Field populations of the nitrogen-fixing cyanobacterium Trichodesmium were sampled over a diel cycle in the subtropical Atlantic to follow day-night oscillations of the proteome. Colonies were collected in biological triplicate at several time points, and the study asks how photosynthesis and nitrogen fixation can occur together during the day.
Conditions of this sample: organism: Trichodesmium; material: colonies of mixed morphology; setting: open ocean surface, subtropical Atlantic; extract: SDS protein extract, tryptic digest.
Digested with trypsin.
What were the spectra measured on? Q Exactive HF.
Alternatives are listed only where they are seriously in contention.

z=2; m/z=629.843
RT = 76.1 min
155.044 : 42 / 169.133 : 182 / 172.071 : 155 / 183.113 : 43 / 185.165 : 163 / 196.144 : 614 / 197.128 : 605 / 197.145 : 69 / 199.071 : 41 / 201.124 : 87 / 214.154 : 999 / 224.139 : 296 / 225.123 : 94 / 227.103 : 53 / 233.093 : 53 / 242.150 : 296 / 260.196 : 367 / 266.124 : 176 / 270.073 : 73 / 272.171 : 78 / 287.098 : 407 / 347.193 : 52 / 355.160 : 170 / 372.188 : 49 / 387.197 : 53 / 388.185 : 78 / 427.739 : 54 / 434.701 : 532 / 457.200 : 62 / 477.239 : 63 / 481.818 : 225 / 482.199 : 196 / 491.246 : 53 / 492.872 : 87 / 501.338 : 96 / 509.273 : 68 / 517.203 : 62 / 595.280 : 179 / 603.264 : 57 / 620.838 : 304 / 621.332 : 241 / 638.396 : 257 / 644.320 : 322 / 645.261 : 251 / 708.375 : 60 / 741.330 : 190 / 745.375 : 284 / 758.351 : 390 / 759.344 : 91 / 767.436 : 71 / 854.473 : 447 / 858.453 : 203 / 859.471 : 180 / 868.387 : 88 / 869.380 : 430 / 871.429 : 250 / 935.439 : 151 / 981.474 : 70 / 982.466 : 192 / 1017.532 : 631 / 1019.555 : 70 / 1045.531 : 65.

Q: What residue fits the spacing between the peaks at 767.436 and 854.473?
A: A residue mass of 87.032, that of serine (S), matches the observed gap of 87.037.

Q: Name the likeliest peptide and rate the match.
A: QIYSEHQILK - very strong

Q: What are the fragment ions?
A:
214.154: a2
224.139: b2-H2O
225.123: b2-NH3
242.150: b2
260.196: y2
266.124: internal HQ
387.197: b3-H2O
388.185: b3-NH3
427.739: y7++
434.701: b7-H2O++
482.199: internal SEHQ
491.246: b8-H2O++
501.338: y4
509.273: y8++
517.203: internal YSEH
620.838: precursor-H2O++
621.332: precursor-NH3++
638.396: y5
758.351: b6
767.436: y6
854.473: y7
868.387: b7-H2O
869.380: b7-NH3
981.474: b8-H2O
982.466: b8-NH3
1017.532: y8